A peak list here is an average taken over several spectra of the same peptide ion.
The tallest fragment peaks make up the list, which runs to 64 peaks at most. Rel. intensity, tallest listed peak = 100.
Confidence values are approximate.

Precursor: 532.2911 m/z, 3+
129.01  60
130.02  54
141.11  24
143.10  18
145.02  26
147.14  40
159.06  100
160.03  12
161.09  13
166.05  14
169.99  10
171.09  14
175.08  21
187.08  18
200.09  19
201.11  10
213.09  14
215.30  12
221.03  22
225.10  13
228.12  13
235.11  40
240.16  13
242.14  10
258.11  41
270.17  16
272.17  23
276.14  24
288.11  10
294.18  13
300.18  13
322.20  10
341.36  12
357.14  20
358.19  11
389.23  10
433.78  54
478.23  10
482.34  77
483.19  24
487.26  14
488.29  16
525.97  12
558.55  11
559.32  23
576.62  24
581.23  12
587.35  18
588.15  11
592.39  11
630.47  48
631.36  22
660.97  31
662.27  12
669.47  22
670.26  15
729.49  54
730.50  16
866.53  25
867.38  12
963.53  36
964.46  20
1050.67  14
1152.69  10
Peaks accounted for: 129.01 -> y1-H2O, 145.02 -> b2, 147.14 -> y1, 159.06 -> imm. W, 240.16 -> b3-H2O, 258.11 -> b3, 276.14 -> y2, 322.20 -> y9³⁺, 389.23 -> y3, 433.78 -> y8²⁺ or b8²⁺, 482.34 -> y9²⁺, 525.97 -> y10²⁺, 559.32 -> y5, 576.62 -> y11²⁺, 630.47 -> y6, 631.36 -> y6 iso1, 669.47 -> y12²⁺, 729.49 -> y7, 730.50 -> y7 iso1, 866.53 -> y8 or b8, 963.53 -> y9, 964.46 -> y9 iso1, 1050.67 -> y10
Interpretation: SGLWTSPHVAGLLEK, firm, 99%
PTMs: none
Protein match: Oil body-associated protein 2A (OBAP2A, B4FFK9)
Position in protein: 131-145
Organism: Zea mays

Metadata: Derived from Zea mays. Fragmentation | HCD. Expect fragment mass errors of up to 0.5 m/z.